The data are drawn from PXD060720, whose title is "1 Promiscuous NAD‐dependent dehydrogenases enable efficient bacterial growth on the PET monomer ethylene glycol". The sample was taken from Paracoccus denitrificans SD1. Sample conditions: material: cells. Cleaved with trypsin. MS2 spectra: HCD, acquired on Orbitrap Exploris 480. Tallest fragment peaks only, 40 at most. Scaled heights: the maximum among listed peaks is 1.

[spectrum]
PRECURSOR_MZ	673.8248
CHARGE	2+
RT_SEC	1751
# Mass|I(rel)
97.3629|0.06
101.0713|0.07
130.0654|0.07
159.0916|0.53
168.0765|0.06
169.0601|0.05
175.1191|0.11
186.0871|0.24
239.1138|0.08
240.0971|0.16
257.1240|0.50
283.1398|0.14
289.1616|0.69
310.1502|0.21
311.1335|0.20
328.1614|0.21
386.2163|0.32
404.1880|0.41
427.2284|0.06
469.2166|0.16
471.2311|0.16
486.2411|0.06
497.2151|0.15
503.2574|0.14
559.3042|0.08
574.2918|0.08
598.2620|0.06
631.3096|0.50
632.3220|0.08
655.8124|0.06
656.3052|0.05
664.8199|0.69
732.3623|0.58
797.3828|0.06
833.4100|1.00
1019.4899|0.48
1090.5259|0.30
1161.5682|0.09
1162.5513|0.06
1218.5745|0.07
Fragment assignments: y1 (175.1191), y3 (289.1616), y4 (404.1880), y5 (503.2574), y6 (574.2918), y7 (631.3096), y8 (732.3623), y9 (833.4100), y10 (1019.4899), y11 (1090.5259), y12 (1161.5682), y13 (1218.5745), b2 (186.0871), b3 (257.1240), b4 (328.1614), b2-H2O (168.0765), b2-NH3 (169.0601), b3-H2O (239.1138), b3-NH3 (240.0971), b4-H2O (310.1502), b4-NH3 (311.1335), b5-NH3 (497.2151), b6-NH3 (598.2620), a1 (101.0713), parent-H2O++ (664.8199), imm. W (159.0916)
Matches:
- QGAAWTTGAVDGGR	0.99
Modifications: none; Calculated monoisotopic mass: 1345.6375 Da; Source protein: Uncharacterized protein (Pden_2204, A1B452); Measured neutral mass: 1345.635 Da